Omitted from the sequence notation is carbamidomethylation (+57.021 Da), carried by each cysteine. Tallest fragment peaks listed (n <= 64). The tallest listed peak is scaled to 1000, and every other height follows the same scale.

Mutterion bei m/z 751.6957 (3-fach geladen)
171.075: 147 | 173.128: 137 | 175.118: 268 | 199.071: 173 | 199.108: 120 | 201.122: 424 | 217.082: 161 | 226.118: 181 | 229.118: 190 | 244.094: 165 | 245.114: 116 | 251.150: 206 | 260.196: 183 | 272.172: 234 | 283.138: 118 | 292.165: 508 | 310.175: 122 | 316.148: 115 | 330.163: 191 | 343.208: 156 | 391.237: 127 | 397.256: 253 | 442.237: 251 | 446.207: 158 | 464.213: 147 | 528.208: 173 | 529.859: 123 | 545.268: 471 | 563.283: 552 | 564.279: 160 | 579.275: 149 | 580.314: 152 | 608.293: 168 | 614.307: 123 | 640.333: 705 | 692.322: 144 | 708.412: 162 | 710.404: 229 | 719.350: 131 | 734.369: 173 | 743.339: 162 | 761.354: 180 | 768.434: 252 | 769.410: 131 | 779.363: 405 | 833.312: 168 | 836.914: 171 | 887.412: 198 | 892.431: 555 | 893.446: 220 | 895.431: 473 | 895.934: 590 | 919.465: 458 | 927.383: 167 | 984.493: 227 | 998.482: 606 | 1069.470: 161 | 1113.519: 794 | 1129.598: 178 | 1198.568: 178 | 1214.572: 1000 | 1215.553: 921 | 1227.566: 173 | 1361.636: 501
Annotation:
y2: 260.20
y3: 397.26
y5: 640.33
y6: 768.43
y7(2+): 442.24
y8: 998.48
y9: 1113.52
y10: 1214.57
y11: 1361.64
y15(2+): 895.43
b4: 464.21
b5: 563.28
b6: 692.32
b7: 779.36
b8: 892.43
b4-H2O: 446.21
b5-H2O: 545.27
b7-H2O: 761.35
SL-CO internal: 173.13
ES-H2O internal: 199.07
SL internal: 201.12
ES internal: 217.08
VE internal: 229.12
NE internal: 244.09
HL internal: 251.15
YK internal: 292.17
VES internal: 316.15
ESL internal: 330.16
YKV internal: 391.24
y15(2+) 13C: 895.93
Best hit: GDYKVESLFTDDDKNEHLK (confidence 0.99)
Modified residues: none; Chemical formula: C98H149N25O36; Error: +2.5 ppm; Cleavages seen: 13 of 18; Source protein: ARHGDI (MEDL_63988, A0A8S3VBZ6); Organism: Mytilus edulis; Neutral mass: 2252.065 Da; Order not shown by the fragments: G1-K4, N15-E16, L18-K19

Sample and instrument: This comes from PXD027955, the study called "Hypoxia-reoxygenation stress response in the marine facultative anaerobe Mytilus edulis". The sample was taken from Mytilus edulis. Sample conditions: material: digestive gland mitochondria; extract: phosphoprotein enrichment; treatment: normoxic control. The digesting enzyme was trypsin. Recorded on Q Exactive.